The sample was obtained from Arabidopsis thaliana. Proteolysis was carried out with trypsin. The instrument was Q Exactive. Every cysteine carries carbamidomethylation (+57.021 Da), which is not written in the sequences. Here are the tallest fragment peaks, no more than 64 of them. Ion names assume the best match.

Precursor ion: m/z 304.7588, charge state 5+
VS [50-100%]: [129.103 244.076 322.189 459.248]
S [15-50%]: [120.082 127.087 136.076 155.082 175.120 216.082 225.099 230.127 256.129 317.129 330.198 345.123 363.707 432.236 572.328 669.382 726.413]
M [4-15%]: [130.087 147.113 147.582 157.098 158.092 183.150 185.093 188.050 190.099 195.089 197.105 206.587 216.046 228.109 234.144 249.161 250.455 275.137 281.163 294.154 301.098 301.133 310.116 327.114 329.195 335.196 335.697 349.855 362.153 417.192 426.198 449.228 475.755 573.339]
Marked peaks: 120.08 -> Imm-F; 127.09 -> int GP-CO; 155.08 -> int GP; 157.10 -> int PS-CO; 158.09 -> y1-NH3; 175.12 -> y1; 185.09 -> int PS; 195.09 -> int HG; 197.11 -> int SH-CO; 225.10 -> int SH; 228.11 -> b4-H2O 2+; 230.13 -> y3 2+; 244.08 -> b2-H2O; 317.13 -> a3; 322.19 -> y2; 327.11 -> b3-H2O; 335.20 -> y5 2+; 345.12 -> b3; 349.86 -> y9 3+; 363.71 -> y6 2+; 417.19 -> b8-H2O 2+; 426.20 -> b8 2+; 432.24 -> y7 2+; 449.23 -> b12 3+; 459.25 -> y3; 475.76 -> y8 2+; 572.33 -> y4; 669.38 -> y5; 726.41 -> y6
Candidate: M[Oxidation]NT[Dehydrated]KPSHGPIHFR, about even; M[Oxidation]NTKPS[Dehydrated]HGPIHFR, less likely